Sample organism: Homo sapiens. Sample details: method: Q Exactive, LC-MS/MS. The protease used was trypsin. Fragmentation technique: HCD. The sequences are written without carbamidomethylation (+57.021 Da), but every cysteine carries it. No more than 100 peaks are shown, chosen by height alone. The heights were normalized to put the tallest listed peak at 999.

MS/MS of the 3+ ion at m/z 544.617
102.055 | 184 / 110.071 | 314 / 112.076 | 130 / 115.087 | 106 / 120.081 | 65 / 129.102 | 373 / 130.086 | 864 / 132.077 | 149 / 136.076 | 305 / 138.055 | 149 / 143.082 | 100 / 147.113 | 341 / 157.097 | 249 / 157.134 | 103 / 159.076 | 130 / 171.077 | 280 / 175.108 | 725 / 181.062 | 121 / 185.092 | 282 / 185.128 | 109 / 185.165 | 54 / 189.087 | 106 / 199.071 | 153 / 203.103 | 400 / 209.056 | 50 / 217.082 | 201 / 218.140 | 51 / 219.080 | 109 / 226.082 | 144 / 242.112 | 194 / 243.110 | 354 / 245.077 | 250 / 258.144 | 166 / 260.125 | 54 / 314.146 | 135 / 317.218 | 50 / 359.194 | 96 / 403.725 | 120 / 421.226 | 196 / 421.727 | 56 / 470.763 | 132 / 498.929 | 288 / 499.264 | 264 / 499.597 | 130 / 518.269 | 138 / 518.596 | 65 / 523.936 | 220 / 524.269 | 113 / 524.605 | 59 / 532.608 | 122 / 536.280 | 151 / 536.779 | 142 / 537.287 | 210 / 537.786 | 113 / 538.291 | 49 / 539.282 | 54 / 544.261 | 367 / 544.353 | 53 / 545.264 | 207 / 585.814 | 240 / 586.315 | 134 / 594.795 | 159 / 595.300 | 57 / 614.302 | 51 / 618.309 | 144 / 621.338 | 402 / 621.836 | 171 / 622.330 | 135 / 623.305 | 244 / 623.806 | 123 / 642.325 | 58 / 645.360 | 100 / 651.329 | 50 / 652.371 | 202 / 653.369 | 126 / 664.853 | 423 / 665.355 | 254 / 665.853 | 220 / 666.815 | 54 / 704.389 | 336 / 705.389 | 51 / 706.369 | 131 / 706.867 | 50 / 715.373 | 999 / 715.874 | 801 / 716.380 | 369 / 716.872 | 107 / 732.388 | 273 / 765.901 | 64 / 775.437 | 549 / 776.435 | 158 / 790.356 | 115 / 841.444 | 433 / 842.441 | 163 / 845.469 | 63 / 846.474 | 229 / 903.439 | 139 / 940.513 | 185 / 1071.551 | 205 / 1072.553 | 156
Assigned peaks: y1 +K = 147.113 | y5 = 704.389 | y6 +H = 841.444 | y6^2 = 421.226 | y7 +V = 940.513 | y7^2 = 470.763 | y8 +M = 1071.551 | y8^2 = 536.280 | y9^2 +V = 585.814 | y10^2 +A = 621.338 | y11^2 +S = 664.853 | y12^2 +T = 715.373 | y13^2 +T = 765.901 | b2 +TT = 203.103 | y1-18 = 129.102 | y1-17 = 130.086 | y2-17 = 258.144 | y12-18^2 = 706.369 | b2-18 = 185.092 | a2 = 175.108 | int SA = 159.076 | int TS-18 = 171.077 | int TS = 189.087 | int TSA-18 = 242.112 | int TSA = 260.125 | int TSAV = 359.194 | imm H = 110.071 | y6^2 iso1 = 421.727 | y8^2 iso1 = 536.779 | y9^2 iso1 = 586.315 | y10^2 iso1 = 621.836 | y11^2 iso1 = 665.355 | y11^2 iso2 = 665.853 | y5 iso1 = 705.389 | y12-18^2 iso1 = 706.867 | y12^2 iso1 = 715.874 | y12^2 iso2 = 716.380 | y6 iso1 = 842.441 | y8 iso1 = 1072.553
Best hit: TTTSAVMVHCLRQK, near certain
Elemental formula: C67H118N22O21S2 | Theoretical neutral mass: 1630.8283 Da | Explained intensity: 54% | Species: Homo sapiens | Measured neutral mass: 1630.829 Da | Order not fixed by the main ion series: C10-Q13